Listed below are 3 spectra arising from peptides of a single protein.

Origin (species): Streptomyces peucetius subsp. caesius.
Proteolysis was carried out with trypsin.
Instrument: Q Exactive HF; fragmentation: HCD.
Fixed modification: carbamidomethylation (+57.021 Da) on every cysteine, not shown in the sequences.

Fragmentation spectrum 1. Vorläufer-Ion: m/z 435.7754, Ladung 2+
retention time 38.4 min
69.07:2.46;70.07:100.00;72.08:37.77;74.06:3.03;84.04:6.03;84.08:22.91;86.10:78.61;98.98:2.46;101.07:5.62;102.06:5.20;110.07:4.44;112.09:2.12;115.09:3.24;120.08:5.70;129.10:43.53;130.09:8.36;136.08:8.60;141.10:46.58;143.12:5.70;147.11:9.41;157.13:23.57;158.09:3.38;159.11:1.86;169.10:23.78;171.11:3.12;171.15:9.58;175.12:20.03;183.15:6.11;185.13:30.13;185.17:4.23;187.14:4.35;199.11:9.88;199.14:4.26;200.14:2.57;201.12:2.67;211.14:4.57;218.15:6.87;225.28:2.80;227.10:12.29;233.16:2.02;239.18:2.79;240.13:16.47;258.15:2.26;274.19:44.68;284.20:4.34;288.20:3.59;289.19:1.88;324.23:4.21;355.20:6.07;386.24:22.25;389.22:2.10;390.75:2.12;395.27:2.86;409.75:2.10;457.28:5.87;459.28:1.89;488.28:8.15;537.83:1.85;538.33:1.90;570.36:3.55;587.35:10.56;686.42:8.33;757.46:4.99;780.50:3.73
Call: IAVVVDVR
Estimated confidence: high
Also possible: none
Annotated peaks: 175.12 -> y1, 274.19 -> y2, 389.22 -> y3, 488.28 -> y4, 587.35 -> y5, 686.42 -> y6, 757.46 -> y7, 185.13 -> b2, 284.20 -> b3, 158.09 -> y1-NH3, 157.13 -> a2, 72.08 -> immonium V, 86.10 -> immonium L/I, 112.09 -> immonium R-NH3

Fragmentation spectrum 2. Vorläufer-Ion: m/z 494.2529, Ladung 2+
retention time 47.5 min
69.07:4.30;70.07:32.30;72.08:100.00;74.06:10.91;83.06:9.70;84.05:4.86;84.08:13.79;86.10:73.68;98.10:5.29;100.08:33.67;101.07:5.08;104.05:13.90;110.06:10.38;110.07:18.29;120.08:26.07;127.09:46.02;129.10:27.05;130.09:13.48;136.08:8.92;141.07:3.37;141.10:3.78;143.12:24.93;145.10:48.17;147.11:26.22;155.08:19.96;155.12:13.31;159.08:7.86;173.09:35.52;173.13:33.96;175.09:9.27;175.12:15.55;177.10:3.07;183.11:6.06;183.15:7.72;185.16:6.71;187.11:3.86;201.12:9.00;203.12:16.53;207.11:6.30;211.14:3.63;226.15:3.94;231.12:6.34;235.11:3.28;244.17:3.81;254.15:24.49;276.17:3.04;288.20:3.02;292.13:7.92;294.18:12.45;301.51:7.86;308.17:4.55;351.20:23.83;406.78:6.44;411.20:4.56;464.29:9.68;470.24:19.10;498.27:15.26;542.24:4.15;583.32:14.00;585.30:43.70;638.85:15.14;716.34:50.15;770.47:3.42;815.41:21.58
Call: ATVMSFGFK
Estimated confidence: high
Also possible: none
Annotated peaks: 147.11 -> y1, 294.18 -> y2, 351.20 -> y3, 498.27 -> y4, 585.30 -> y5, 716.34 -> y6, 815.41 -> y7, 173.09 -> b2, 129.10 -> y1-H2O, 130.09 -> y1-NH3, 276.17 -> y2-H2O, 155.08 -> b2-H2O, 254.15 -> b3-H2O, 145.10 -> a2, 244.17 -> a3, 173.13 -> int. TV-CO, 183.11 -> int. TV-H2O, 201.12 -> int. TV, 203.12 -> int. VM-CO, 207.11 -> int. SF-CO, 231.12 -> int. VM, 235.11 -> int. SF, 292.13 -> int. SFG, 72.08 -> immonium V, 74.06 -> immonium T, 84.08 -> immonium K-NH3, 104.05 -> immonium M, 120.08 -> immonium F

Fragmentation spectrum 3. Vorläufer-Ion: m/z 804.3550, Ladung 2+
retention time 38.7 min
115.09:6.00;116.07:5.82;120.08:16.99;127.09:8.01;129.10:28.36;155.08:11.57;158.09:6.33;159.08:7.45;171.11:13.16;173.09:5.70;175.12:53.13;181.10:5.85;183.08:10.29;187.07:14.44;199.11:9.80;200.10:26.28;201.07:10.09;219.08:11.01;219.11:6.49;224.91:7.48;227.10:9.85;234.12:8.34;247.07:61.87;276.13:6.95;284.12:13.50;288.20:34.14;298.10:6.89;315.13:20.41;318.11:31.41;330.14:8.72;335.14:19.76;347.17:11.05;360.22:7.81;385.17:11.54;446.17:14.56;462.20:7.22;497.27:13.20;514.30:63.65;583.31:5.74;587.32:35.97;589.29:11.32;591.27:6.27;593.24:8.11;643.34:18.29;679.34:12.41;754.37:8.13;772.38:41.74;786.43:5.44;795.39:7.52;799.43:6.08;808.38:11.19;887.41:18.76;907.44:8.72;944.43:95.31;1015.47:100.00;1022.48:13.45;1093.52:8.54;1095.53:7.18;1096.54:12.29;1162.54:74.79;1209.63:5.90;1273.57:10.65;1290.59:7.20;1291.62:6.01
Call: MDAQFAGDEEPELR
Estimated confidence: high
Also possible: none
Annotated peaks: 175.12 -> y1, 288.20 -> y2, 514.30 -> y4, 643.34 -> y5, 772.38 -> y6, 887.41 -> y7, 944.43 -> y8, 1015.47 -> y9, 1162.54 -> y10, 1290.59 -> y11, 247.07 -> b2, 318.11 -> b3, 446.17 -> b4, 593.24 -> b5, 158.09 -> y1-NH3, 497.27 -> y4-NH3, 754.37 -> y6-H2O, 1273.57 -> y11-NH3, 219.08 -> a2, 159.08 -> int. DA-CO, 187.07 -> int. DA, 199.11 -> int. EP-CO, 200.10 -> int. AQ, 219.11 -> int. FA, 227.10 -> int. EP, 276.13 -> int. QF, 315.13 -> int. DAQ, 347.17 -> int. AQF, 462.20 -> int. DAQF, 120.08 -> immonium F

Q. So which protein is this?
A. RNase adapter RapZ (rapZ, A0ABY6I3E9).

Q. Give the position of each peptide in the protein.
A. IAVVVDVR (84-91), MDAQFAGDEEPELR (180-193), ATVMSFGFK (194-202).

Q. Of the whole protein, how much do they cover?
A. Out of 314 residues, 31; that is 10%.